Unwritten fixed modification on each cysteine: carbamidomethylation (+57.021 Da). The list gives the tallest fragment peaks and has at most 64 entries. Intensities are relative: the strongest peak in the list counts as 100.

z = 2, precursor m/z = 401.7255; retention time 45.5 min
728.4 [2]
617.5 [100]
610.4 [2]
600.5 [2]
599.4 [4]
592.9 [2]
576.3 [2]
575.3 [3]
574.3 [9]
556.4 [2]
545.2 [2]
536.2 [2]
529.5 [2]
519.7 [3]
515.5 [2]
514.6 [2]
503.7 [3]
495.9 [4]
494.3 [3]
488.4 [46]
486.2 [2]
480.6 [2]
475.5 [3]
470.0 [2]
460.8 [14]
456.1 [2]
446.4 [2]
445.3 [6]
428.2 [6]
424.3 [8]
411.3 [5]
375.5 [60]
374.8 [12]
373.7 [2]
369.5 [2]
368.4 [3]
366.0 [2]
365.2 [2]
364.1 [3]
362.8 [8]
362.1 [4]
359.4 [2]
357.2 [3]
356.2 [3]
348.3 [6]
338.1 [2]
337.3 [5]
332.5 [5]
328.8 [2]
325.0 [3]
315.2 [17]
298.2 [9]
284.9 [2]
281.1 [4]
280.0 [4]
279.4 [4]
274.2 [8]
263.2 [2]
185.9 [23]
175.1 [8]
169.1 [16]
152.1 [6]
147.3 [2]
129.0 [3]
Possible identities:
* GQEITVR: confident
Mods: none | Formula: C33H59N11O12 | Error: +2.5 ppm | Matched intensity: 64% | Backbone bonds with an ion: 5 of 6 | Measured neutral mass: 801.436 Da | Stretches of unproven order: G1-Q2
Fragment matches:
b(2)-17 169.1
y(1) 175.1
b(2) 185.9
y(2) 274.2
b(3)-17 298.2
b(3) 315.2
y(3)-18 357.2
y(3) 375.5
b(4)-17 411.3
b(4) 428.2
y(4) 488.4
y(5)-18 599.4
y(5)-18+i 600.5
y(5) 617.5
y(6)-17 728.4

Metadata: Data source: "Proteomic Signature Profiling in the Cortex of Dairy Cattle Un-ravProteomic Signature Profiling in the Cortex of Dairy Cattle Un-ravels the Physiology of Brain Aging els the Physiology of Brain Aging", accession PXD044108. Sample source (organism): Bos taurus. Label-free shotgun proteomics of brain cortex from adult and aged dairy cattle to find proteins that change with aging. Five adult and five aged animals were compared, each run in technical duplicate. Conditions of this sample: material: brain cortex; health: healthy; treatment: aged (16-24 years). The peptides come from proteins digested with trypsin. Note that the data were acquired on LTQ Orbitrap with CID fragmentation. Fragments were measured at unit resolution, so match them within 0.5 m/z.